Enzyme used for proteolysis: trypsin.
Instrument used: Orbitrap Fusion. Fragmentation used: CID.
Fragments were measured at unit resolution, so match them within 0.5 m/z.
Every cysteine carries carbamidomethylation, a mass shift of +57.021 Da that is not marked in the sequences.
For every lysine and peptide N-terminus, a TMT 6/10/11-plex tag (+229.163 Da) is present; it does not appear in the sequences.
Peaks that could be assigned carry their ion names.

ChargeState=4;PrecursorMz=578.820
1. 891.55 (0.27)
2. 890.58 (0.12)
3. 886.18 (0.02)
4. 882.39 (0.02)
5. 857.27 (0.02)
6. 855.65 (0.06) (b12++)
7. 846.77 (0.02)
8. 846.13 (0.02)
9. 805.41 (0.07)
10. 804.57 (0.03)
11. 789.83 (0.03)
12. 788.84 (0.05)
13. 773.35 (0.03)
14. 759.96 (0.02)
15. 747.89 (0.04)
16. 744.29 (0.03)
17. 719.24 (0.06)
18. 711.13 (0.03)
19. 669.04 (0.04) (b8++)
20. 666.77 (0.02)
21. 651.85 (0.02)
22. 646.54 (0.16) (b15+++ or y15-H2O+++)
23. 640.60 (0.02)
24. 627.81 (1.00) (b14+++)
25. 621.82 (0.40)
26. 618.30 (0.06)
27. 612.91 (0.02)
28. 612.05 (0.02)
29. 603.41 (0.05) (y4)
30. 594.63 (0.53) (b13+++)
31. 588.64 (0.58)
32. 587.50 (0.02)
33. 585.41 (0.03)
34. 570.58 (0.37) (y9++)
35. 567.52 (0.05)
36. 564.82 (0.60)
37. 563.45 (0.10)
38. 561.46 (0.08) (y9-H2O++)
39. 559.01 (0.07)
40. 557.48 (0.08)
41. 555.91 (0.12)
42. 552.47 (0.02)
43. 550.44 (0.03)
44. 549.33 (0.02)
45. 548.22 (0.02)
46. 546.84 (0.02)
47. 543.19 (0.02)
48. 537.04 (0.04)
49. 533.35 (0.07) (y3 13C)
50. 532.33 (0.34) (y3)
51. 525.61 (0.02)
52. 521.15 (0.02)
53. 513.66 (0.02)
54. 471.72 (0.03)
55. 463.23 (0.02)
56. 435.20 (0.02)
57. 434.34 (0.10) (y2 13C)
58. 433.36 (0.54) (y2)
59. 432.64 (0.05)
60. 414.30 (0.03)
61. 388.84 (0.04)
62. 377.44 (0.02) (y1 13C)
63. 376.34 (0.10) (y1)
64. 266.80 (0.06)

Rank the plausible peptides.
QRFDHIFYTGNTAVGK
Estimated probability: 99%

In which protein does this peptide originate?
Aldehyde dehydrogenase family 3 member A2 (ALDH3A2, P51648), residues 176 to 191.

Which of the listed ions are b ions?
b8, b12, b13 and b14.